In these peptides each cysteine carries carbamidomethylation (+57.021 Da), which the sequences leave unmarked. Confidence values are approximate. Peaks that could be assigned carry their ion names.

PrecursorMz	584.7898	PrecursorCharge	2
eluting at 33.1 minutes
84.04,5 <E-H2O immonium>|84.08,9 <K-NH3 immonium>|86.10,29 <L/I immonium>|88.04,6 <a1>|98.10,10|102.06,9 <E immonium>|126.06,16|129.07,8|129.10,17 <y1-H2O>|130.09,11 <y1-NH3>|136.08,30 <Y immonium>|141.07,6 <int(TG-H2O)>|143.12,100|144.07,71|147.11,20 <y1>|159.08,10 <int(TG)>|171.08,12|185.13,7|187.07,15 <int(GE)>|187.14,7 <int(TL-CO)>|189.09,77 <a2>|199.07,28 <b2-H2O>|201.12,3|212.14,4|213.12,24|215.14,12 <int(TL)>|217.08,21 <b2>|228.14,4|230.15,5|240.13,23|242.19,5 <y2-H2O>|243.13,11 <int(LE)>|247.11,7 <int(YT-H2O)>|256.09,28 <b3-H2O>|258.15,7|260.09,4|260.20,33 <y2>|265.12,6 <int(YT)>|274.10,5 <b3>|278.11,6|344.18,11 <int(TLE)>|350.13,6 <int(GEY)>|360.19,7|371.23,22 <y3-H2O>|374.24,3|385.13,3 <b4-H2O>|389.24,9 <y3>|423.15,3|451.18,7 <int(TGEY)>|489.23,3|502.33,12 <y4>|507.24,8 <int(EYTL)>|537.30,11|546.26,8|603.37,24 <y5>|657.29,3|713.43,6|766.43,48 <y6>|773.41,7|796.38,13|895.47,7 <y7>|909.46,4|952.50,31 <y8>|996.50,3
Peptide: DTGEYTLELK (prob. 0.99)
Modifications: none
Calculated mass: 1167.5659 Da
Precursor error: -0.8 ppm
Intensity explained: 61%
From protein: Titin (Ttn, A2ASS6)
Residues: 31594-31603
Species: Mus musculus
Order not fixed by the main ion series: D1-T2

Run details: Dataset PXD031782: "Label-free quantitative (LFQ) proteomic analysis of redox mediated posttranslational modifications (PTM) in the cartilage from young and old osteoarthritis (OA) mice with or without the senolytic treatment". Material from Mus musculus was analysed. enzyme=trypsin. Spectra from Q Exactive HF.